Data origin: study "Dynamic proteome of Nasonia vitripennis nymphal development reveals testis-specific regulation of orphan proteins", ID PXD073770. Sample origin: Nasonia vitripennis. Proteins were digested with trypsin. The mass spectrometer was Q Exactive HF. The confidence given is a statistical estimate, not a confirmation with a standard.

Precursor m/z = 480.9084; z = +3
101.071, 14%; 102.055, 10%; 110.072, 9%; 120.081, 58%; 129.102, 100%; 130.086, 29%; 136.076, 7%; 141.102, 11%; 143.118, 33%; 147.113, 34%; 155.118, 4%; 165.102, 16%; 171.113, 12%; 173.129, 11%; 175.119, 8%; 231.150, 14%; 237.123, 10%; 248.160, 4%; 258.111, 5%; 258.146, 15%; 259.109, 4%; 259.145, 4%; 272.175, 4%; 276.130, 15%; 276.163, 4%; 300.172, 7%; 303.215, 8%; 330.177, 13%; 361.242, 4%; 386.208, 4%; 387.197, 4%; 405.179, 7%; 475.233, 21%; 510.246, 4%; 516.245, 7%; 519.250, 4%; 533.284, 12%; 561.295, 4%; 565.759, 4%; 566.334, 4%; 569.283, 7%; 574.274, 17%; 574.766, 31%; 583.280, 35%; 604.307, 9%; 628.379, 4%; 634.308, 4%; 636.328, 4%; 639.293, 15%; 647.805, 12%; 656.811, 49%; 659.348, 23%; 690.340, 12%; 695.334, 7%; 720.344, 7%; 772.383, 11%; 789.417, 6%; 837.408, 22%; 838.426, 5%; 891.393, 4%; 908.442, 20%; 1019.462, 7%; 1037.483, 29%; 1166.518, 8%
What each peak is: y1 147.113; y4 561.295; y5 690.340; y6 837.408; y7 908.442; y8 1037.483; y8++ 519.250; y10++ 656.811; b5 604.307; b9++ 583.280; b10++ 647.805; y1-H2O 129.102; y1-NH3 130.086; y2-H2O 258.146; b2-NH3 259.145; b3-NH3 387.197; b4-NH3 516.245; b8-NH3++ 510.246; b9-H2O++ 574.274; b9-NH3++ 574.766; b10-NH3++ 639.293; precursor-NH3+++ 475.233; int. FQE 405.179; Q immonium 101.071; E immonium 102.055; F immonium 120.081
Ranking:
1. KFQEAFEREEK, almost certain
PTMs: none
Elemental formula: C64H97N17O21
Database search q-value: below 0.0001
Order not fixed by the main ion series: F2-Q3, R8-E9